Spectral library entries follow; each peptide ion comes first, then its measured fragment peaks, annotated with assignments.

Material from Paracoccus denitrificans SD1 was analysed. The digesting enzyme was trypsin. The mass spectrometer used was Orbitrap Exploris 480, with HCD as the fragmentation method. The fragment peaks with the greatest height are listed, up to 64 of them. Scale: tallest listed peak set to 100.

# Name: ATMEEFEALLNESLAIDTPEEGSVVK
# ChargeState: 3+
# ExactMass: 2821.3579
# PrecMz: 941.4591
1448.650 : 10 [b13-H2O 13C]
1447.646 : 8 [b13-H2O]
1444.744 : 9 [y14]
1414.763 : 6
1378.614 : 5 [b12]
1357.725 : 12 [y13]
1301.677 : 6
1250.577 : 4
1244.636 : 54 [y12]
1227.610 : 5 [y12-NH3]
1226.616 : 4 [y12-H2O]
1188.597 : 11
1173.599 : 57 [y11]
1156.598 : 5 [y11-H2O 13C]
1155.588 : 5 [y11-H2O]
1135.527 : 17 [b10]
1117.533 : 10
1073.583 : 4
1060.516 : 100 [y10]
1042.502 : 19 [y10-H2O]
1022.448 : 37 [b9]
1004.439 : 11 [b9-H2O]
977.442 : 4
951.413 : 4
945.488 : 42 [y9]
909.367 : 25 [b8]
903.464 : 13
891.359 : 4 [b8-H2O]
844.440 : 85 [y8]
838.333 : 14 [b7]
832.431 : 12
826.427 : 4 [y8-H2O]
820.321 : 9 [b7-H2O]
709.285 : 5 [b6]
689.817 : 10
670.348 : 4
628.331 : 4
618.343 : 10 [y6]
610.318 : 5
599.265 : 4 [int PEEGSV]
581.259 : 5
562.217 : 15 [b5]
522.257 : 5
489.303 : 14 [y5]
470.260 : 4 [int LLNE]
444.211 : 4 [int LNES]
433.176 : 4 [b4]
426.197 : 14
422.722 : 14 [y8++]
413.168 : 4 [int PEEG]
401.205 : 4 [int ESLA]
390.133 : 4 [int MEE]
357.175 : 8 [int LNE]
313.113 : 18
300.156 : 4 [int AID]
286.122 : 14 [b3-H2O]
272.162 : 4 [int SLA]
261.091 : 6 [int ME]
246.181 : 6 [y2]
244.093 : 20 [int NE]
228.135 : 5 [int LN]
217.081 : 3 [int ES]
201.123 : 4 [int SL]
199.071 : 4 [int ES-H2O]
Reliability: 99%

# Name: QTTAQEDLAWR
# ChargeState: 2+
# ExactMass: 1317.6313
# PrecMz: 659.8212
1190.575 : 9 [y10]
1133.535 : 8
1089.534 : 60 [y9]
1019.497 : 5
988.482 : 36 [y8]
917.449 : 58 [y7]
901.414 : 4
900.423 : 23 [y7-NH3]
899.436 : 5 [y7-H2O]
803.422 : 14
789.387 : 64 [y6]
757.301 : 3 [b7-NH3]
690.337 : 20
650.817 : 100 [precursor-H2O++]
641.813 : 17
632.807 : 11
558.270 : 4
545.320 : 31 [y4]
536.260 : 4 [y9-H2O++]
514.305 : 13
490.303 : 8
486.311 : 8
460.285 : 5
450.224 : 8 [y7-H2O++]
432.236 : 28 [y3]
415.237 : 40
401.220 : 14
387.242 : 4
385.171 : 12 [b4-NH3]
384.188 : 11 [b4-H2O]
377.222 : 25
367.161 : 16
361.199 : 23 [y2]
357.177 : 8
344.168 : 4 [y2-NH3]
339.167 : 4
314.132 : 18 [b3-NH3]
313.151 : 10 [b3-H2O]
296.123 : 23
295.140 : 9
284.197 : 48
278.115 : 8
272.172 : 4
268.128 : 7
246.181 : 14
230.113 : 25 [b2]
216.098 : 8
213.088 : 5 [b2-NH3]
212.103 : 24 [b2-H2O]
202.119 : 13 [a2]
200.103 : 4 [int AQ]
195.077 : 4
185.128 : 12 [int LA]
185.092 : 22
184.108 : 15
175.119 : 34 [y1]
173.092 : 4 [int TA]
157.133 : 19 [int LA-CO]
147.113 : 9
145.097 : 4 [int TA-CO]
140.071 : 13
129.102 : 3
101.071 : 22 [a1]
97.364 : 8
Reliability: 99%

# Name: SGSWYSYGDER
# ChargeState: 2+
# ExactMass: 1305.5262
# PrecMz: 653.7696
1075.449 : 12 [y8]
1046.539 : 7
1038.509 : 4
889.368 : 100 [y7]
871.357 : 3 [y7-H2O]
833.409 : 3
796.375 : 2
726.304 : 90 [y6]
709.272 : 3 [y6-NH3]
666.331 : 3
644.330 : 3
640.277 : 9
639.266 : 27
636.829 : 2
613.352 : 7
612.345 : 4
602.308 : 3
589.298 : 2
567.787 : 2
563.225 : 3 [b5-H2O]
540.281 : 3
476.210 : 17 [y4]
467.243 : 2
433.247 : 2
418.173 : 7 [b4]
400.159 : 17 [b4-H2O]
390.177 : 13 [a4]
372.167 : 8
350.148 : 3 [int WY]
322.155 : 4 [int WY-CO]
313.127 : 3
304.162 : 47 [y2]
274.118 : 16 [int SW]
262.151 : 9
261.160 : 3
256.109 : 4 [int SW-H2O]
251.103 : 4 [int YS]
246.124 : 13 [int SW-CO]
232.094 : 10 [b3]
228.114 : 11
214.082 : 3 [b3-H2O]
211.086 : 3
204.097 : 3 [a3]
201.123 : 4
193.097 : 2
187.087 : 9
175.119 : 26 [y1]
171.113 : 4
166.086 : 4
159.092 : 85 [immonium W]
159.079 : 3
147.112 : 3
145.061 : 14 [b2]
136.076 : 28 [immonium Y]
132.081 : 7
130.065 : 8
129.102 : 15
120.081 : 4
117.066 : 6 [a2]
113.071 : 2
110.072 : 4
102.056 : 2 [immonium E]
98.819 : 4
97.366 : 8
Reliability: 99%

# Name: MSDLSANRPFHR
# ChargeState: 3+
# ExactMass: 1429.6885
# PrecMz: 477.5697
1125.541 : 5
967.475 : 3
809.423 : 2 [y6-NH3]
784.430 : 4
771.345 : 3
723.386 : 4
680.387 : 3
655.323 : 6
650.331 : 100 [y11++]
641.823 : 10 [y11-NH3++]
641.326 : 7 [y11-H2O++]
620.317 : 2
611.299 : 2
610.303 : 8
609.299 : 6
606.815 : 41 [y10++]
600.310 : 20
598.304 : 4 [y10-NH3++]
585.339 : 4
567.299 : 6
556.299 : 8 [y4]
549.302 : 41 [y9++]
540.789 : 4 [y9-NH3++]
540.293 : 3 [y9-H2O++]
539.265 : 5
538.261 : 3
492.759 : 29 [y8++]
484.248 : 4 [y8-NH3++]
471.300 : 2
466.254 : 3
449.243 : 8 [y7++]
409.220 : 3
399.693 : 2
389.215 : 2
334.107 : 7 [b3]
327.238 : 2
326.172 : 2
316.096 : 3 [b3-H2O]
300.658 : 5
299.140 : 2
293.170 : 3
274.085 : 5
242.150 : 12
234.145 : 2
219.080 : 7 [b2]
203.122 : 3
201.123 : 5 [int LS]
197.128 : 2
191.085 : 17 [a2]
185.165 : 8
185.129 : 3
175.119 : 23 [y1]
171.113 : 8
159.076 : 3 [int SA]
157.134 : 5
147.113 : 3
146.063 : 14
143.118 : 5
136.076 : 10
129.102 : 7
120.081 : 7 [immonium F]
110.072 : 8 [immonium H]
104.053 : 55 [immonium M]
101.072 : 4
Reliability: 99%

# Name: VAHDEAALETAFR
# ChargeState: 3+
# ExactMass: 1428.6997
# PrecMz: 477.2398
807.401 : 14 [b8]
779.398 : 5
766.340 : 19
765.336 : 5
736.398 : 18 [y6]
718.393 : 9 [y6-H2O]
694.315 : 96 [b7]
676.305 : 5 [b7-H2O]
666.322 : 14 [a7]
653.257 : 50
652.253 : 28
623.314 : 98 [y5]
606.303 : 9
605.315 : 38
604.252 : 8
595.245 : 23
587.293 : 5
561.299 : 5
552.242 : 17 [b5]
538.229 : 9
537.228 : 6
524.207 : 20
494.272 : 100 [y4]
489.222 : 4
453.173 : 14 [int AHDE]
450.247 : 6
448.215 : 4
423.199 : 10 [b4]
393.224 : 41 [y3]
385.231 : 4
333.664 : 5
324.130 : 4 [int AHD]
322.187 : 28 [y2]
308.171 : 9 [b3]
305.160 : 15 [y2-NH3]
303.152 : 13 [y5-H2O++]
298.145 : 5
294.150 : 4
272.175 : 41
255.149 : 22
253.094 : 8 [int HD]
247.639 : 5 [y4++]
243.133 : 8 [int LE]
238.119 : 4
227.154 : 6
215.139 : 10 [int LE-CO]
213.087 : 5
209.102 : 6 [int AH]
200.143 : 8
191.118 : 4
190.069 : 6
187.086 : 8
175.119 : 44 [y1]
170.060 : 11
159.092 : 37
158.093 : 6 [y1-NH3]
157.134 : 8
145.097 : 5
143.118 : 5 [a2]
132.081 : 9
130.065 : 11
120.081 : 15 [immonium F]
110.072 : 17 [immonium H]
102.055 : 30 [immonium E]
Reliability: 99%

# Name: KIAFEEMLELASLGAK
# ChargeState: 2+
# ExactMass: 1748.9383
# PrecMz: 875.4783
1621.853 : 14 [y15]
1508.764 : 66 [y14]
1457.775 : 3 [b13-H2O]
1437.729 : 27 [y13]
1306.687 : 5
1290.663 : 28 [y12]
1275.658 : 5 [b11]
1204.630 : 12 [b10]
1193.605 : 10
1188.599 : 21
1161.621 : 27 [y11]
1091.539 : 18 [b9]
1032.579 : 23 [y10]
994.551 : 10
963.455 : 4
962.498 : 8 [b8]
951.491 : 8
945.484 : 3 [b8-NH3]
901.532 : 19 [y9]
866.471 : 8 [precursor-H2O++]
788.453 : 19 [y8]
744.441 : 4
718.380 : 8 [b6]
659.408 : 16 [y7]
645.363 : 11
644.368 : 8
627.351 : 3
594.807 : 14
589.331 : 8 [b5]
546.319 : 19 [y6]
545.297 : 10
531.280 : 4
517.303 : 5
477.197 : 4 [int AFEE]
475.287 : 23 [y5]
460.293 : 4 [b4]
432.296 : 9 [a4]
388.255 : 10 [y4]
344.145 : 10
313.222 : 14 [b3]
299.173 : 4
295.214 : 5 [b3-H2O]
285.228 : 5 [a3]
275.171 : 26 [y3]
243.134 : 4 [int LE]
242.186 : 13 [b2]
242.150 : 4 [int LGA]
233.164 : 3
231.149 : 8
224.175 : 8 [b2-H2O]
218.150 : 8 [y2]
215.102 : 3
214.192 : 4 [a2]
201.123 : 4 [y2-NH3]
199.180 : 4
197.165 : 15
185.129 : 4 [int IA]
175.119 : 16
155.118 : 11
147.113 : 14 [y1]
136.076 : 15
130.086 : 4 [y1-NH3]
129.102 : 100 [y1-H2O]
129.093 : 3
Reliability: 99%